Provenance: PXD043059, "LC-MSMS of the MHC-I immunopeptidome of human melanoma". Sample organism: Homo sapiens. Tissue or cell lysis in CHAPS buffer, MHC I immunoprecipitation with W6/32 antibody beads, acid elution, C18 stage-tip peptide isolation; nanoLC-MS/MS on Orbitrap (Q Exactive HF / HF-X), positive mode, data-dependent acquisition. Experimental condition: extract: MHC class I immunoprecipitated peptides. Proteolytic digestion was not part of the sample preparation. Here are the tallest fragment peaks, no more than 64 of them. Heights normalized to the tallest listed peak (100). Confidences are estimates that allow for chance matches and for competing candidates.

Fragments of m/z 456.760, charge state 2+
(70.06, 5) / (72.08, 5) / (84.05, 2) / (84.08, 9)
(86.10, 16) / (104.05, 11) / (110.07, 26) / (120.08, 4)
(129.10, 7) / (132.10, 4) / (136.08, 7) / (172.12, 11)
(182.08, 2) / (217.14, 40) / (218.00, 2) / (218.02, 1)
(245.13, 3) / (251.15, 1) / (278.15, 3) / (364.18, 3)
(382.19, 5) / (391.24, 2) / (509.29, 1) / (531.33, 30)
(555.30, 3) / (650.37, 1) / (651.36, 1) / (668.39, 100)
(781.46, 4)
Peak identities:
immonium V: 72.08
immonium L/I: 86.10
immonium M: 104.05
immonium H: 110.07
y1: 132.10
a2: 217.14
b2: 245.13
IH internal: 251.15
b3-H2O: 364.18
b3: 382.19
y7(2+): 391.24
y5: 531.33
y6-NH3: 651.36
y6: 668.39
Top candidate: MIHGRSVL
Match confidence: near certain, 99%
Elemental formula: C39H69N13O10S | Theoretical neutral mass: 911.5011 Da | Explained intensity: 80% | Bond coverage: 4 of 7 | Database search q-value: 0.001 | Protein's organism: Homo sapiens | Neutral mass: 911.505 Da | Residues whose order the peaks leave open: G4-V7